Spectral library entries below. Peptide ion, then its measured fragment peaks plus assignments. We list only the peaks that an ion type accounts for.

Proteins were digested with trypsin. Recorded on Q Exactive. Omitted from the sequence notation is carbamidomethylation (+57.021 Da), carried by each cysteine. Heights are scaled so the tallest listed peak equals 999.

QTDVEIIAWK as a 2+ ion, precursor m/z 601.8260
ion at 84.045, 232 imm. E-H2O
ion at 84.082, 298 imm. K-NH3
ion at 86.097, 999 imm. L/I
ion at 88.040, 167 imm. D
ion at 101.072, 265 a1
ion at 102.056, 129 imm. E
ion at 129.103, 635 y1-H2O
ion at 130.087, 250 y1-NH3
ion at 147.113, 558 y1
ion at 159.092, 435 imm. W
ion at 202.120, 111 a2
ion at 212.105, 108 b2-H2O
ion at 213.089, 148 b2-NH3
ion at 215.140, 238 int EI-CO
ion at 230.115, 124 b2
ion at 243.135, 156 int EI
ion at 327.131, 69 b3-H2O
ion at 328.116, 117 b3-NH3
ion at 333.194, 567 y2
ion at 344.148, 69 int DVE
ion at 404.231, 454 y3
ion at 427.185, 186 b4-NH3
ion at 457.233, 60 int DVEI
ion at 517.314, 330 y4
ion at 555.242, 144 b5-H2O
ion at 556.223, 104 b5-NH3
ion at 592.821, 631 prec-H2O++
ion at 630.399, 258 y5
ion at 668.324, 233 b6-H2O
ion at 741.429, 63 y6-H2O
ion at 759.444, 593 y6
ion at 781.409, 195 b7-H2O
ion at 852.448, 252 b8-H2O
ion at 973.534, 212 y8
Reliability: 99%

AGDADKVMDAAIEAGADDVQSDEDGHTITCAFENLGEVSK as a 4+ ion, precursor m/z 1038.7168
ion at 314.171, 48 int AIE
ion at 315.130, 69 b4
ion at 333.215, 47 y3
ion at 430.158, 62 b5
ion at 452.198, 52 b9++
ion at 458.190, 33 int DDVQ
ion at 462.258, 31 y4
ion at 487.720, 194 b10++
ion at 519.279, 146 y5
ion at 523.237, 312 b11++
ion at 579.779, 141 b12++
ion at 632.367, 42 y6
ion at 644.298, 121 b13++
ion at 708.326, 46 b15++
ion at 746.405, 41 y7
ion at 788.360, 109 b8
ion at 875.449, 119 y8
ion at 903.387, 46 b9
ion at 904.385, 53 b9 isotope
ion at 974.432, 317 b10
ion at 1003.962, 48 y18++
ion at 1022.511, 63 y9
ion at 1027.446, 65 b11-H2O
ion at 1034.472, 48 prec-NH3++++
ion at 1045.464, 999 b11
ion at 1061.474, 50 y19++
ion at 1093.552, 61 y10
ion at 1104.990, 144 y20++
ion at 1105.487, 233 y20++ isotope
ion at 1158.558, 226 b12
ion at 1160.522, 242 y21-NH3++
ion at 1169.013, 141 y21++
ion at 1218.556, 188 y22++
ion at 1253.580, 50 y11
ion at 1276.076, 99 y23++
ion at 1287.586, 69 b13
ion at 1325.077, 48 y24-NH3++
ion at 1333.591, 196 y24++
ion at 1354.627, 207 y12
ion at 1369.097, 116 y25++
ion at 1389.105, 136 y26-NH3++
ion at 1397.620, 451 y26++
ion at 1433.129, 285 y27++
ion at 1489.148, 52 y28-NH3++
ion at 1497.644, 145 y28++
ion at 1568.767, 49 y14
ion at 1762.833, 60 y16
Reliability: 99%